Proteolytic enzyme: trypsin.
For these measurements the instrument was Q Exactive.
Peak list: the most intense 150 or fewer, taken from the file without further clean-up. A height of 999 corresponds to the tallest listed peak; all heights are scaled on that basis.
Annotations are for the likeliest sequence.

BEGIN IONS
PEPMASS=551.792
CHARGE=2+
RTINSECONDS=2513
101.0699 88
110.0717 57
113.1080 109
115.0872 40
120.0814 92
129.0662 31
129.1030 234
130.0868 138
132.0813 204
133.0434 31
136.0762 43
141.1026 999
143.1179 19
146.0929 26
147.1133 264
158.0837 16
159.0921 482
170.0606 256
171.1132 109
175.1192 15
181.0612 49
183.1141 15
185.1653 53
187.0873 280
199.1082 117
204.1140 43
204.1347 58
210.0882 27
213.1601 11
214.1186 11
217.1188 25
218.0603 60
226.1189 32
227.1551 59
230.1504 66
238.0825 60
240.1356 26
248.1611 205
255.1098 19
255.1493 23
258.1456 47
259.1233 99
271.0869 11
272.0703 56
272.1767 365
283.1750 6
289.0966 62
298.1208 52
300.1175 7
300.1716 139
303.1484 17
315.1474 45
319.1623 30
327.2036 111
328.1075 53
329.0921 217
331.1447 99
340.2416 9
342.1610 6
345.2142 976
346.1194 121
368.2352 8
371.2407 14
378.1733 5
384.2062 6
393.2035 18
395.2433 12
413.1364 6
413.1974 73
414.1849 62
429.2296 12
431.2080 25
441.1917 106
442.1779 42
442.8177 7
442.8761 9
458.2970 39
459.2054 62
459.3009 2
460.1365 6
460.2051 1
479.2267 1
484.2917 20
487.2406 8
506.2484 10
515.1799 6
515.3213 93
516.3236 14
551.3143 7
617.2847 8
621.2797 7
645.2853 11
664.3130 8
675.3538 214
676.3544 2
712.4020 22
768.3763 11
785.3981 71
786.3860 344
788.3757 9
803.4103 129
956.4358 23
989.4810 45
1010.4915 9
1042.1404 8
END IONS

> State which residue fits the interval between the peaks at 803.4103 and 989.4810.
Delta = 186.0707; match: tryptophan (W) (residue mass 186.0793).

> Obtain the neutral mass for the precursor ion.
1101.569 Da, calculated as (m/z − 1.00728) × 2.

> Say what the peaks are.
y1 +K = 147.1133 | y2 +T = 248.1611 | y3 +P = 345.2142 | y4 +L = 458.2970 | y5 +G = 515.3213 | y6 +C[Carbamidomethyl] = 675.3538 | y7 +Q = 803.4103 | y8 +W = 989.4810 | b2 +LW = 300.1716 | b5 +QC[Carbamidomethyl]G = 645.2853 | y1-H2O = 129.1030 | y1-NH3 = 130.0868 | y2-H2O = 230.1504 | y3-H2O = 327.2036 | y7-H2O = 785.3981 | y7-NH3 = 786.3860 | y7-H2O²⁺ = 393.2035 | a2 = 272.1767 | a5 = 617.2847 | int. GL-CO = 143.1179 | int. GL = 171.1132 | int. PT = 199.1082 | int. C[Carbamidomethyl]G = 218.0603 | int. QC[Carbamidomethyl] = 289.0966 | int. WQ = 315.1474 | int. C[Carbamidomethyl]GL = 331.1447 | int. QC[Carbamidomethyl]G = 346.1194 | int. QC[Carbamidomethyl]GL = 459.2054 | Imm-Q = 101.0699 | Imm-C(cam) = 133.0434 | Imm-W = 159.0921 | y4 M+1 = 459.3009 | int. QC[Carbamidomethyl]GL M+1 = 460.2051 | y5 M+1 = 516.3236 | y6 M+1 = 676.3544

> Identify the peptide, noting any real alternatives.
LWQC[Carbamidomethyl]GLPTK (prob. 99%)